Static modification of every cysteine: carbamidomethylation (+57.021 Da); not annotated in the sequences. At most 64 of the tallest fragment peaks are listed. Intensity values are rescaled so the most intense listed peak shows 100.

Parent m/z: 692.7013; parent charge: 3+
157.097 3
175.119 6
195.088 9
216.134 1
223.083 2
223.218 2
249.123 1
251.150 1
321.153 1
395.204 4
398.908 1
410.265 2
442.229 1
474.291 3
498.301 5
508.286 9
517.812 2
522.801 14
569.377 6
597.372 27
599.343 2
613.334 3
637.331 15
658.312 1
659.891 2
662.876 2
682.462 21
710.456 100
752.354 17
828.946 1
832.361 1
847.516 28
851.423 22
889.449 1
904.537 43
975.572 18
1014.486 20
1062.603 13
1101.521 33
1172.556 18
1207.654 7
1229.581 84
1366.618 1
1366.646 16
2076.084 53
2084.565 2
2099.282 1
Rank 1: REIVVLHGASYVDELGYR
Certainty: 0.99
Mods: none
Elemental formula: C93H146N26O28
Precursor mass error: +1.0 ppm
Share of listed intensity explained: 95%
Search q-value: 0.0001
Source protein: Putative FAD/NAD(P)-binding oxidoreductase (NVIE_007970, A0A060HP89)
Position in protein: 148-165
Measured neutral mass: 2075.082 Da
Marked peaks: {"175.119": "y1", "395.204": "y3", "508.286": "y4", "637.331": "y5", "752.354": "y6", "851.423": "y7", "1014.486": "y8", "1101.521": "y9", "1172.556": "y10", "1229.581": "y11", "1366.646": "y12", "498.301": "b4", "597.372": "b5", "710.456": "b6", "847.516": "b7", "904.537": "b8", "975.572": "b9", "1062.603": "b10", "613.334": "b11^2", "662.876": "b12^2", "321.153": "y2-NH3", "522.801": "b10-H2O^2", "1207.654": "b11-H2O", "569.377": "a5", "682.462": "a6", "2076.084": "p", "195.088": "internal HG", "251.150": "internal LH"}

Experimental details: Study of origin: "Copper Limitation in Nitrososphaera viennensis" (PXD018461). Species of origin: Nitrososphaera viennensis EN76. Recorded for this sample: strain: EN76; material: cells; treatment: copper limitation (TETA chelator); time: 13 days; extract: TRIzol protein extract. The digestion used trypsin. Source instrument: Q Exactive Plus. Fragments with a clear isotope pattern were recalculated as singly charged ions.